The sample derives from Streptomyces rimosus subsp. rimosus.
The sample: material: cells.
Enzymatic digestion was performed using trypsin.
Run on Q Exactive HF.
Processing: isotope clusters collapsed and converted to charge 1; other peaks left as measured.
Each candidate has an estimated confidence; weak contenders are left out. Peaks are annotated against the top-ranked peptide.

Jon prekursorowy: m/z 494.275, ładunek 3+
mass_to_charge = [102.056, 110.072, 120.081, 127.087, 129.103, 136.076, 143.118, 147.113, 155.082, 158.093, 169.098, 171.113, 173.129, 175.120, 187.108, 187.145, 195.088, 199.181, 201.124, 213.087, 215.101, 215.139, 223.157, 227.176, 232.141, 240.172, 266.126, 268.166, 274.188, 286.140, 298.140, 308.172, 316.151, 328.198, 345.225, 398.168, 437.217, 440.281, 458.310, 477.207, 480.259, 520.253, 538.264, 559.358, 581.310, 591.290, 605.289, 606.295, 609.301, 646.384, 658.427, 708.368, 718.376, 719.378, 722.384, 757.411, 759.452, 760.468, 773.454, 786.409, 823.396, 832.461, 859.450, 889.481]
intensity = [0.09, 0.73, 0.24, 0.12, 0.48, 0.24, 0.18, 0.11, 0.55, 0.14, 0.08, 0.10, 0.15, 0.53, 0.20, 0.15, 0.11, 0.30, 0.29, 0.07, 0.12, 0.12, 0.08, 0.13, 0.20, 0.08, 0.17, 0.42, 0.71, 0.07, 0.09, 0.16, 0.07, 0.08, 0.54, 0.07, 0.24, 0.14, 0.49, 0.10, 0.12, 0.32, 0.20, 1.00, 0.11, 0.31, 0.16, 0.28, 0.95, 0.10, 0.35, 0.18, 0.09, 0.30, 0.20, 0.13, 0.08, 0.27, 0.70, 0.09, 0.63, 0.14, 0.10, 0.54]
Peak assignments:
| m/z | ion |
|---|---|
| 102.056 | Imm-E |
| 110.072 | Imm-H |
| 143.118 | int(GI-CO) |
| 158.093 | y1-NH3 |
| 171.113 | int(GI) |
| 173.129 | int(VT-CO) |
| 175.120 | y1 |
| 187.145 | int(TL-CO) |
| 195.088 | b2 |
| 199.181 | int(LL-CO) |
| 201.124 | int(VT) |
| 215.139 | int(TL) |
| 227.176 | int(LL) |
| 232.141 | y2 |
| 286.140 | int(AVD) |
| 298.140 | int(DVT-H2O) |
| 308.172 | b3 |
| 316.151 | int(DVT) |
| 328.198 | y3-NH3 |
| 345.225 | y3 |
| 437.217 | b4 |
| 458.310 | y4 |
| 520.253 | b5-H2O |
| 538.264 | b5 |
| 559.358 | y5 |
| 591.290 | b6-H2O |
| 609.301 | b6 |
| 658.427 | y6 |
| 708.368 | b7 |
| 773.454 | y7 |
| 823.396 | b8 |
Proposed peptide: HGIETAVDVTLLGR
Certainty: 0.99
Molecular formula: C64H109N19O21; Theoretical neutral mass: 1479.8045 Da; Matched intensity: 59%; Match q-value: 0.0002; Species: Streptomyces rimosus; Measured neutral mass: 1479.803 Da